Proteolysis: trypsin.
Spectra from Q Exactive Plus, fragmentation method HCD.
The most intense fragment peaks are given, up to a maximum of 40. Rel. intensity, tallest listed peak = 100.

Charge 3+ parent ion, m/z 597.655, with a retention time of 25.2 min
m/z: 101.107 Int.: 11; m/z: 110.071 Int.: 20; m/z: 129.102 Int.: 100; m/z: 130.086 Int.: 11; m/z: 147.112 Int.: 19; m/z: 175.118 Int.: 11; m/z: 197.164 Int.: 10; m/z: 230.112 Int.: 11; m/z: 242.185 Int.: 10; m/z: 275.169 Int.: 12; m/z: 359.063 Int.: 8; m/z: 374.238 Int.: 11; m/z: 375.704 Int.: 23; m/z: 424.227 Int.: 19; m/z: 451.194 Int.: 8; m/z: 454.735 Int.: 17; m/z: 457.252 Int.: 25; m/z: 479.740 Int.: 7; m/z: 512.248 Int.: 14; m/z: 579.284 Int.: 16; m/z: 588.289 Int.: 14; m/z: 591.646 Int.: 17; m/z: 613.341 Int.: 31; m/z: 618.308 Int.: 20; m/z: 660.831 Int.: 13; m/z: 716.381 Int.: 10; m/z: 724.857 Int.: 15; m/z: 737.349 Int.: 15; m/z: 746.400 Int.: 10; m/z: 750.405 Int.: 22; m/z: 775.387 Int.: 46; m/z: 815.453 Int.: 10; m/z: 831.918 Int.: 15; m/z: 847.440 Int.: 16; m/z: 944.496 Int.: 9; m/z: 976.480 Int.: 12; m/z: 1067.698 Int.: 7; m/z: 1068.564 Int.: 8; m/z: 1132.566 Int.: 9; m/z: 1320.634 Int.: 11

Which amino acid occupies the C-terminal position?
Lysine, written K.

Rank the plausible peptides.
KLTQSTGVETKDEVGAK [99%]

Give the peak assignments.
y1-H2O 129.102
y15(2+) 775.387
y6 618.308
y8(2+) 424.227
y1 147.112
p-H2O(3+) 591.646
y8 847.440
y16(2+) 831.918
y14(2+) 724.857
y13(2+) 660.831
y9 976.480
y3 275.169
y4 374.238
y13 1320.634
y1-NH3 130.086
a1 101.107
int(TQ) 230.112
b8 815.453
y7 746.400
b2 242.185
b7 716.381
b9 944.496
y11 1132.566
y9-H2O(2+) 479.740

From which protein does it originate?
PWWP domain-containing protein (AXG93_3437s1170, A0A176VZ24), residues 363 to 379.